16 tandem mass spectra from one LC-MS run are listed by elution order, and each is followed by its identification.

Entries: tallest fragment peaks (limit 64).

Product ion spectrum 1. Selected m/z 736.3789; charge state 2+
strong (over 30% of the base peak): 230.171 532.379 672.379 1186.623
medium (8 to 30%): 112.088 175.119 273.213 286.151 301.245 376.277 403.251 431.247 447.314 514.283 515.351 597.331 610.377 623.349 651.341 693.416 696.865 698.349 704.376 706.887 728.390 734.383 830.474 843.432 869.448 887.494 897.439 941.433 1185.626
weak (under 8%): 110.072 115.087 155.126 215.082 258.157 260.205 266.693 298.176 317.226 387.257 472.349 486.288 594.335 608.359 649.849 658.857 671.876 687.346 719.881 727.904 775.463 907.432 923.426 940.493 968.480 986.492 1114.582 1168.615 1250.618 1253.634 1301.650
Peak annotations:
  376.277 y1
  447.314 y2
  610.377 y3
  431.247 b3
  693.416 y4-CH4SO
  830.474 y5-CH4SO
  514.283 b4-CH4SO
  651.341 b5-CH4SO
  403.251 a3
  704.376 parent-CH4SO²⁺
  110.072 imm. H
  230.171 cleaved tag
Best match: (+229.16)-GGSM(+15.99)HM(+15.99)YAK(+229.16) (0.90)

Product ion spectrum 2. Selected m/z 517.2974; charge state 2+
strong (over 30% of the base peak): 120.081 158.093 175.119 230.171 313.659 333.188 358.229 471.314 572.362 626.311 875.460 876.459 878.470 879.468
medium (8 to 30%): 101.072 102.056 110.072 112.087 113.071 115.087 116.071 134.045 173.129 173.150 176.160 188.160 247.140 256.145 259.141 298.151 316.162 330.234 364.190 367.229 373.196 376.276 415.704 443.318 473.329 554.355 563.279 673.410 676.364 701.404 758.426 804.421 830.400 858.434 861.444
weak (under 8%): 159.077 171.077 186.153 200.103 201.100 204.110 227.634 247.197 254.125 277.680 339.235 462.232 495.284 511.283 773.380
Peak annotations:
  175.119 y1
  333.188 y3
  462.232 y4
  563.279 y5
  676.364 y6
  358.229 b1
  471.314 b2
  572.362 b3
  701.404 b4
  758.426 b5
  158.093 y1-NH3
  259.141 y2-NH3
  316.162 y3-NH3
  554.355 b3-H2O
  330.234 a1
  443.318 a2
  673.410 a4
  101.072 imm. Q
  102.056 imm. E
  112.087 imm. R-NH3
  230.171 cleaved tag
Best match: (+229.16)-QLTEGTR (0.99)

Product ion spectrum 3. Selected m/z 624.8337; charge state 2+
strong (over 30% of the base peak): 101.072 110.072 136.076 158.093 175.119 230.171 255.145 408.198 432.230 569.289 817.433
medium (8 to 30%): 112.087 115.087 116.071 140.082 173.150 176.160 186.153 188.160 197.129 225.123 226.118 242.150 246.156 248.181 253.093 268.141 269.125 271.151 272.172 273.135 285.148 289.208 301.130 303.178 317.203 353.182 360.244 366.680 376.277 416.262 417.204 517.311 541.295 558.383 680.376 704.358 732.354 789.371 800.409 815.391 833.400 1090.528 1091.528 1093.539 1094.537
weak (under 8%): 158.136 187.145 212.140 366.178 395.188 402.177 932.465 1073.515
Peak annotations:
  175.119 y1
  303.178 y2
  416.262 y3
  517.311 y4
  680.376 y5
  817.433 y6
  932.465 y7
  317.203 b1
  432.230 b2
  569.289 b3
  732.354 b4
  366.680 b4²⁺
  833.400 b5
  417.204 b5²⁺
  158.093 y1-NH3
  800.409 y6-NH3
  815.391 b5-H2O
  408.198 b5-H2O²⁺
  289.208 a1
  541.295 a3
  704.358 a4
  242.150 internal-IQ
  253.093 internal-DH
  273.135 internal-HY-CO
  301.130 internal-HY
  402.177 internal-HYT
  101.072 imm. Q
  110.072 imm. H
  112.087 imm. R-NH3
  136.076 imm. Y
  230.171 cleaved tag
Best match: (+229.16)-SDHYTIQR (0.99)

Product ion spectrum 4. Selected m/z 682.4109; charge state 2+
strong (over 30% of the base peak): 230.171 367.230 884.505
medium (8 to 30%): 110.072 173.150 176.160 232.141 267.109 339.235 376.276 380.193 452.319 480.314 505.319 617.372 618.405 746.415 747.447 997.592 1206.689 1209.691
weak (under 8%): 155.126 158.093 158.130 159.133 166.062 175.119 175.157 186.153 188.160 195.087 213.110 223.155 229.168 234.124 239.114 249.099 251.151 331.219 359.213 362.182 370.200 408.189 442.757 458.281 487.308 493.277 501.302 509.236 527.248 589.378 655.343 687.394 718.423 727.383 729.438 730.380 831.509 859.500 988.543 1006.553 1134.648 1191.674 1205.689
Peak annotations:
  376.276 y1
  505.319 y2
  618.405 y3
  747.447 y4
  884.505 y5
  442.757 y5²⁺
  997.592 y6
  367.230 b1
  480.314 b2
  617.372 b3
  746.415 b4
  859.500 b5
  988.543 b6
  487.308 y2-H2O
  729.438 y4-H2O
  339.235 a1
  452.319 a2
  589.378 a3
  718.423 a4
  831.509 a5
  223.155 internal-IH-CO
  239.114 internal-HE-CO
  249.099 internal-HE-H2O
  251.151 internal-IH
  267.109 internal-HE
  362.182 internal-IHE-H2O
  380.193 internal-IHE
  493.277 internal-IHEL
  509.236 internal-HELE
  110.072 imm. H
  230.171 cleaved tag
Best match: (+229.16)-HIHELEK(+229.16) (0.99)

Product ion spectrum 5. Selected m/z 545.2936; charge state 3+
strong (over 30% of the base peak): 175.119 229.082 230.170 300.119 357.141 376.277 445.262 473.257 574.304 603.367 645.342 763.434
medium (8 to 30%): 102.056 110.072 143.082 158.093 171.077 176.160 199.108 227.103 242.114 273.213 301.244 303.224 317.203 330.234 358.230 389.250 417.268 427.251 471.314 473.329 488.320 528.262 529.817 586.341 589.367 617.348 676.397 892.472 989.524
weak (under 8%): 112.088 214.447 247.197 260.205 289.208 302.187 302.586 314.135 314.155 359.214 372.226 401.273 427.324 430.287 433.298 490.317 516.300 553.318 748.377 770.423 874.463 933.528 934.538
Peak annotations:
  175.119 y1
  389.250 y3
  488.320 y4
  589.367 y5
  676.397 y6
  763.434 y7
  892.472 y8
  989.524 y9
  317.203 b1
  445.262 b2
  574.304 b3
  645.342 b4
  158.093 y1-NH3
  372.226 y3-NH3
  874.463 y8-H2O
  427.251 b2-H2O
  289.208 a1
  417.268 a2
  617.348 a4
  314.135 internal-PES
  102.056 imm. E
  112.088 imm. R-NH3
  230.170 cleaved tag
Best match: (+229.16)-SQEAPESSTVTLR (0.99)

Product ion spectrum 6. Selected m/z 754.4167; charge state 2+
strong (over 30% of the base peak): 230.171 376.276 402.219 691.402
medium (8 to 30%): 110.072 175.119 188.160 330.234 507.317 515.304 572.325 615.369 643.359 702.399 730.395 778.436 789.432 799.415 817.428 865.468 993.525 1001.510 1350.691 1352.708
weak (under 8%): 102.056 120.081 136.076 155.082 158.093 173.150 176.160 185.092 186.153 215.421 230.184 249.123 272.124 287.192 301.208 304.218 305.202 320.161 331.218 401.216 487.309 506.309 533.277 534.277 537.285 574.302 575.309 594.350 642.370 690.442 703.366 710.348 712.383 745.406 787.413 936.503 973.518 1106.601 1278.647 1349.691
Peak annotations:
  376.276 y1
  507.317 y2
  594.350 y3
  691.402 y4
  778.436 y5
  865.468 y6
  936.503 y7
  993.525 y8
  1106.601 y9
  287.192 b1
  402.219 b2
  515.304 b3
  572.325 b4
  643.359 b5
  730.395 b6
  817.428 b7
  1001.510 b9
  712.383 b6-H2O
  799.415 b7-H2O
  487.309 a3
  615.369 a5
  702.399 a6
  789.432 a7
  973.518 a9
  745.406 parent-H2O²⁺
  185.092 internal-SP
  272.124 internal-SSP
  230.171 cleaved tag
Best match: (+229.16)-GDLGASSPSMK(+229.16) (0.99)

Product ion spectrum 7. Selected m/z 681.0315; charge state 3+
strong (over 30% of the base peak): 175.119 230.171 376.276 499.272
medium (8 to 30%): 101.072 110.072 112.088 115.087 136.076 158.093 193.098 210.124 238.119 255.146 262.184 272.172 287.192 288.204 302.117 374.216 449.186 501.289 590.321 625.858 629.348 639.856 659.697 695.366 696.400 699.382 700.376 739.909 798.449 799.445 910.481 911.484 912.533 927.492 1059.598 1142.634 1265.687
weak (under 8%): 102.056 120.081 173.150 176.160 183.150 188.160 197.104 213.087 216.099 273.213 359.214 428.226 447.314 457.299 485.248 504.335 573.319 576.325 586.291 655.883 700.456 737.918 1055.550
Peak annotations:
  175.119 y1
  374.216 y3
  287.192 b1
  499.272 b3
  590.321 b9²⁺
  639.856 b10²⁺
  696.400 b11²⁺
  158.093 y1-NH3
  485.248 y4-H2O
  586.291 y5-CH4SO
  699.382 y6-CH4SO
  798.449 y7-CH4SO
  927.492 y8-CH4SO
  1055.550 y9-CH4SO
  1265.687 y11-CH4SO
  695.366 b5-NH3
  659.697 parent-CH4SO³⁺
  101.072 imm. Q
  102.056 imm. E
  112.088 imm. R-NH3
  230.171 cleaved tag
Best match: (+229.16)-GPDGRPLQEVIM(+15.99)EQAR (0.90)

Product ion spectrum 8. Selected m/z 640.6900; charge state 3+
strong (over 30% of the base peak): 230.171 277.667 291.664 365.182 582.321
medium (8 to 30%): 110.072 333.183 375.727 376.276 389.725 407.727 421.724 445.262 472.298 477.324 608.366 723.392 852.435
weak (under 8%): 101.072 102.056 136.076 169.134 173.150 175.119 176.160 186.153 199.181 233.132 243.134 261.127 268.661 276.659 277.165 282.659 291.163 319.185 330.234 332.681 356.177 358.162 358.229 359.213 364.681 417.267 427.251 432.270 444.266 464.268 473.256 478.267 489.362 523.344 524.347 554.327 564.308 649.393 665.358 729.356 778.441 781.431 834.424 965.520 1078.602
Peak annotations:
  376.276 y1
  477.324 y2
  608.366 y3
  723.392 y4
  852.435 y5
  965.520 y6
  1078.602 y7
  358.229 b1
  445.262 b2
  582.321 b3
  291.664 b3²⁺
  729.356 b4
  365.182 b4²⁺
  421.724 b5²⁺
  478.267 b6²⁺
  834.424 y5-H2O
  427.251 b2-H2O
  564.308 b3-H2O
  282.659 b3-H2O²⁺
  665.358 b4-CH4SO
  356.177 b4-H2O²⁺
  778.441 b5-CH4SO
  330.234 a1
  417.267 a2
  554.327 a3
  233.132 internal-M(+15.99)L-CO
  243.134 internal-IE
  261.127 internal-M(+15.99)L
  358.162 internal-IED
  101.072 imm. Q
  102.056 imm. E
  110.072 imm. H
  230.171 cleaved tag
Best match: (+229.16)-QSHM(+15.99)LLIEDMTK(+229.16) (0.90)

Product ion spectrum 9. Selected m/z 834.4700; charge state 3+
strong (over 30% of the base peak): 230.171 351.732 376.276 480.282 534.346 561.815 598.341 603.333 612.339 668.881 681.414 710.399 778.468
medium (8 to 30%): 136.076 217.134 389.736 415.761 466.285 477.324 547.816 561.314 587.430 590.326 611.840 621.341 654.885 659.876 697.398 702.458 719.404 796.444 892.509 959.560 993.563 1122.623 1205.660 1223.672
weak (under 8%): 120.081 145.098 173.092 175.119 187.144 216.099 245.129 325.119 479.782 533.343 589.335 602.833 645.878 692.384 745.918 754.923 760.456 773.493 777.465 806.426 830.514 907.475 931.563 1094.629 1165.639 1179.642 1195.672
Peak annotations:
  376.276 y1
  477.324 y2
  534.346 y3
  681.414 y4
  778.468 y5
  389.736 y5²⁺
  892.509 y6
  993.563 y7
  1165.639 y9
  587.430 b1
  702.458 b2
  351.732 b2²⁺
  773.493 b3
  830.514 b4
  415.761 b4²⁺
  959.560 b5
  480.282 b5²⁺
  1122.623 b6
  561.815 b6²⁺
  1223.672 b7
  612.339 b7²⁺
  668.881 b8²⁺
  719.404 b9²⁺
  754.923 b10²⁺
  760.456 y5-H2O
  1205.660 b7-H2O
  603.333 b7-H2O²⁺
  659.876 b8-H2O²⁺
  710.399 b9-H2O²⁺
  745.918 b10-H2O²⁺
  796.444 b11-H2O²⁺
  931.563 a5
  1094.629 a6
  1195.672 a7
  145.098 internal-TA-CO
  173.092 internal-TA
  216.099 internal-TN
  217.134 internal-PF-CO
  245.129 internal-PF
  120.081 imm. F
  136.076 imm. Y
  230.171 cleaved tag
Best match: (+229.16)-K(+229.16)DAGEYTITATNPFGTK(+229.16) (0.99)

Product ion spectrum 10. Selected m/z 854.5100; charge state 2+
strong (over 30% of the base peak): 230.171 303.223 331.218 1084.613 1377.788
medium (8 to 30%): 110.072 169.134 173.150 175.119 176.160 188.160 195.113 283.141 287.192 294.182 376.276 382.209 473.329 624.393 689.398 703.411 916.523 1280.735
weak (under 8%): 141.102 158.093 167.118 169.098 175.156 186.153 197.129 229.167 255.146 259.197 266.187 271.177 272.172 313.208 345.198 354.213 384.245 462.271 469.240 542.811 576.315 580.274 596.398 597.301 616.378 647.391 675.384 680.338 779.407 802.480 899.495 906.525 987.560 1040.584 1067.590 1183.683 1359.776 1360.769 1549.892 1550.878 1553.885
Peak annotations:
  175.119 y1
  616.378 y6
  703.411 y7
  802.480 y8
  916.523 y9
  987.560 y10
  1084.613 y11
  542.811 y11²⁺
  1183.683 y12
  1280.735 y13
  1377.788 y14
  689.398 y14²⁺
  331.218 b1
  624.393 b4
  906.525 b7
  158.093 y1-NH3
  271.177 y2-NH3
  899.495 y9-NH3
  1067.590 y11-NH3
  1359.776 y14-H2O
  1360.769 y14-NH3
  303.223 a1
  596.398 a4
  141.102 internal-PA-CO
  167.118 internal-PP-CO
  169.098 internal-PA
  169.134 internal-PV-CO
  195.113 internal-PP
  197.129 internal-PV
  283.141 internal-PAN
  294.182 internal-PPV
  382.209 internal-VPAN
  462.271 internal-PPVPA
  469.240 internal-PANVS
  576.315 internal-PPVPAN
  230.171 cleaved tag
Best match: (+229.16)-TPPVPANVSGATVLR (0.90)

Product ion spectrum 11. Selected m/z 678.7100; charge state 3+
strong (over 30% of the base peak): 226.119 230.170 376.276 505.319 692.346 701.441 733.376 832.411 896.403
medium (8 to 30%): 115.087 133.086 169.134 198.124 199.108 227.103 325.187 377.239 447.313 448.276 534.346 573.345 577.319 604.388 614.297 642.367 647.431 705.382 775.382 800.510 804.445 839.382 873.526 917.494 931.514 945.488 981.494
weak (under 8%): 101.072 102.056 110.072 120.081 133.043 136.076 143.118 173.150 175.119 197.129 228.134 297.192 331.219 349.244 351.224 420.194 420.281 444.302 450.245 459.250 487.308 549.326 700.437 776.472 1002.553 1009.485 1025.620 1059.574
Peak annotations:
  376.276 y1
  505.319 y2
  604.388 y3
  701.441 y4
  351.224 y4²⁺
  800.510 y5
  1025.620 y7
  377.239 b1
  448.276 b2
  577.319 b3
  692.346 b4
  839.382 b5
  896.403 b6
  1009.485 b7
  487.308 y2-H2O
  775.382 b5-CH4SO
  945.488 b7-CH4SO
  349.244 a1
  420.281 a2
  549.326 a3
  981.494 a7
  325.187 internal-PQV
  101.072 imm. Q
  102.056 imm. E
  120.081 imm. F
  230.170 cleaved tag
Best match: (+229.16)-FAEDM(+15.99)GIPQVPVEK(+229.16) (0.99)

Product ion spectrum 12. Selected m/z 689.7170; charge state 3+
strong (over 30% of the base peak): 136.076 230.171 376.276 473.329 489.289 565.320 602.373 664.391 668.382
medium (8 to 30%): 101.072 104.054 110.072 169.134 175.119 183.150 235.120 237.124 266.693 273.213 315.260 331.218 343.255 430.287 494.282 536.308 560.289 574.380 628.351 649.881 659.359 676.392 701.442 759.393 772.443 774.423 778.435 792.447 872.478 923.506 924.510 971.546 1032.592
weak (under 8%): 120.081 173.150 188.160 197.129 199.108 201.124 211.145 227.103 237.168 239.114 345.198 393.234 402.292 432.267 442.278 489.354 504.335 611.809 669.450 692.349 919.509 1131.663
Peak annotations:
  175.119 y1
  266.693 y2²⁺
  331.218 y3²⁺
  919.509 y5
  1032.592 y6
  1131.663 y7
  343.255 b1
  430.287 b2
  692.349 b4
  628.351 b4-CH4SO
  759.393 b5-CH4SO
  872.478 b6-CH4SO
  971.546 b7-CH4SO
  315.260 a1
  402.292 a2
  668.382 parent-CH4SO³⁺
  104.054 imm. M
  230.171 cleaved tag
Best match: (+229.16)-LSM(+15.99)DMLVLEEEK(+229.16)R (0.85); or other (0.15)
Probable second peptide in the scan: (+229.16)-DTGGVLGTSC(+57.02)ILEC(+57.02)K(+229.16) (3+, m/z 690.04): y1 376.276, y2 536.308, b4 560.289, b5 659.359, b6 772.443, y4 778.435

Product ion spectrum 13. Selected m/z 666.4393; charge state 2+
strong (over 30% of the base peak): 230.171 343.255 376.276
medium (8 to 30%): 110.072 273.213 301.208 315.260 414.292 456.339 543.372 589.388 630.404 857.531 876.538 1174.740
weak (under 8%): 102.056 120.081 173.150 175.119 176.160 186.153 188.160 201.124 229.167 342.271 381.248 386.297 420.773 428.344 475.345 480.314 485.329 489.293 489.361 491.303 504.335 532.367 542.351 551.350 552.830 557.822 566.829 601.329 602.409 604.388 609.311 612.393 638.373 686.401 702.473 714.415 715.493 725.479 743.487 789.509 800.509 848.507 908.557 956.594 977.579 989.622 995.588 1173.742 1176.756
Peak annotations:
  376.276 y1
  475.345 y2
  532.367 y3
  589.388 y4
  702.473 y5
  789.509 y6
  876.538 y7
  989.622 y8
  343.255 b1
  456.339 b2
  543.372 b3
  630.404 b4
  743.487 b5
  800.509 b6
  857.531 b7
  956.594 b8
  612.393 b4-H2O
  725.479 b5-H2O
  315.260 a1
  428.344 a2
  602.409 a4
  715.493 a5
  201.124 internal-LS
  230.171 cleaved tag
Best match: (+229.16)-LLSSLGGVK(+229.16) (0.99)

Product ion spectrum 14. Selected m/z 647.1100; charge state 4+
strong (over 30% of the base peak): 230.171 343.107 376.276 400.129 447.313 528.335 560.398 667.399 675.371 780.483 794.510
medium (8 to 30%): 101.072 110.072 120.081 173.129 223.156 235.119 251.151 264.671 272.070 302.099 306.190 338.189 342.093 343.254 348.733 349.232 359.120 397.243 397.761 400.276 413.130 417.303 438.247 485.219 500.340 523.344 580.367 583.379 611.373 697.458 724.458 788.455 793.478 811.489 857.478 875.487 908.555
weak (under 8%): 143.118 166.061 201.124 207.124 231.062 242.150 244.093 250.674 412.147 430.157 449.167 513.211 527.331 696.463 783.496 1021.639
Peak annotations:
  376.276 y1
  447.313 y2
  560.398 y3
  697.458 y4
  349.232 y4²⁺
  794.510 y5
  397.761 y5²⁺
  908.555 y6
  1021.639 y7
  343.254 b1
  400.276 b2
  528.335 b3
  675.371 b4
  788.455 b5
  875.487 b6
  611.373 b4-CH4SO
  724.458 b5-CH4SO
  811.489 b6-CH4SO
  857.478 b6-H2O
  500.340 a3
  173.129 internal-LS-CO
  201.124 internal-LS
  207.124 internal-PH-CO
  223.156 internal-HL-CO
  231.062 internal-DD
  235.119 internal-PH
  242.150 internal-IQ
  244.093 internal-QD
  251.151 internal-HL
  302.099 internal-DDA
  359.120 internal-QDD
  430.157 internal-QDDA
  449.167 internal-DDAF
  101.072 imm. Q
  110.072 imm. H
  120.081 imm. F
  230.171 cleaved tag
Best match: (+229.16)-LGQM(+15.99)LSIQDDAFINPHLAK(+229.16) (0.99)

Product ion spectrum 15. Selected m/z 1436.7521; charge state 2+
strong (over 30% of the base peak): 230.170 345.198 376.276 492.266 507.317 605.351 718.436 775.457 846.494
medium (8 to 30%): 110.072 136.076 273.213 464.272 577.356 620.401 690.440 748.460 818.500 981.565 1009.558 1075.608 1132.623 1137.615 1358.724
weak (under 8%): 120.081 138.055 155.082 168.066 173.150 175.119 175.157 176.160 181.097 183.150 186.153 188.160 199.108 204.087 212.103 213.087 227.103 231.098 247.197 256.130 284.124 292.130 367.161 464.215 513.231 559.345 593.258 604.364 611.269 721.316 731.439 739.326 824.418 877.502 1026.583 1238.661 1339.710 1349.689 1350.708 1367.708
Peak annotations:
  376.276 y1
  507.317 y2
  620.401 y3
  748.460 y4
  877.502 y5
  1075.608 y7
  1132.623 y8
  1358.724 y10
  345.198 b1
  492.266 b2
  605.351 b3
  718.436 b4
  775.457 b5
  846.494 b6
  1009.558 b7
  1137.615 b8
  1238.661 b9
  1367.708 b10
  731.439 y4-NH3
  1349.689 b10-H2O
  464.272 a2
  577.356 a3
  690.440 a4
  818.500 a6
  981.565 a7
  1339.710 a10
  155.082 internal-GP
  181.097 internal-PT-H2O
  199.108 internal-PT
  213.087 internal-TE-H2O
  227.103 internal-PE
  231.098 internal-TE
  256.130 internal-GPT
  284.124 internal-PEG
  292.130 internal-YQ
  464.215 internal-AYQT
  611.269 internal-PEGPTE
  120.081 imm. F
  136.076 imm. Y
  230.170 cleaved tag
Best match: (+229.16)-DFLLGAYQTEFPEGPTEQLMK(+229.16) (0.99)

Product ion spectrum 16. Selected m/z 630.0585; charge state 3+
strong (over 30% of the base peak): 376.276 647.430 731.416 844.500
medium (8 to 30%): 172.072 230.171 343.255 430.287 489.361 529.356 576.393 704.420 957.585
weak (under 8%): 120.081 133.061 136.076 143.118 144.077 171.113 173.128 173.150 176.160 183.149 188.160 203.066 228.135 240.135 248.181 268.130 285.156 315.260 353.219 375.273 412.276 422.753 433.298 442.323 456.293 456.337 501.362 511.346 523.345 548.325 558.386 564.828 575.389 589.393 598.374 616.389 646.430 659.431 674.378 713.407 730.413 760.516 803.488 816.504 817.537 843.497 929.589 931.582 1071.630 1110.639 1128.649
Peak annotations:
  376.276 y1
  489.361 y2
  576.393 y3
  647.430 y4
  760.516 y5
  817.537 y6
  931.582 y7
  343.255 b1
  430.287 b2
  529.356 b3
  616.389 b4
  731.416 b5
  844.500 b6
  957.585 b7
  1071.630 b8
  1128.649 b9
  558.386 y3-H2O
  412.276 b2-H2O
  511.346 b3-H2O
  598.374 b4-H2O
  713.407 b5-H2O
  1110.639 b9-H2O
  315.260 a1
  501.362 a3
  816.504 a6
  929.589 a7
  143.118 internal-GI-CO
  144.077 internal-NG-CO
  171.113 internal-GI
  172.072 internal-NG
  203.066 internal-SD
  228.135 internal-IN
  285.156 internal-ING
  230.171 cleaved tag
Best match: (+229.16)-ISVSDLINGIASLK(+229.16) (0.99)

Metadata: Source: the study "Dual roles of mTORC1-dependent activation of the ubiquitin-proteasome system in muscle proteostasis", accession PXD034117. Sample origin: Mus musculus. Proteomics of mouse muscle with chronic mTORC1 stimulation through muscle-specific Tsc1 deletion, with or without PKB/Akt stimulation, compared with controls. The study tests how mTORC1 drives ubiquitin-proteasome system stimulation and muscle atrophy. The sample: material: skeletal muscle. The peptides come from proteins digested with trypsin. For these measurements the instrument was Q Exactive HF.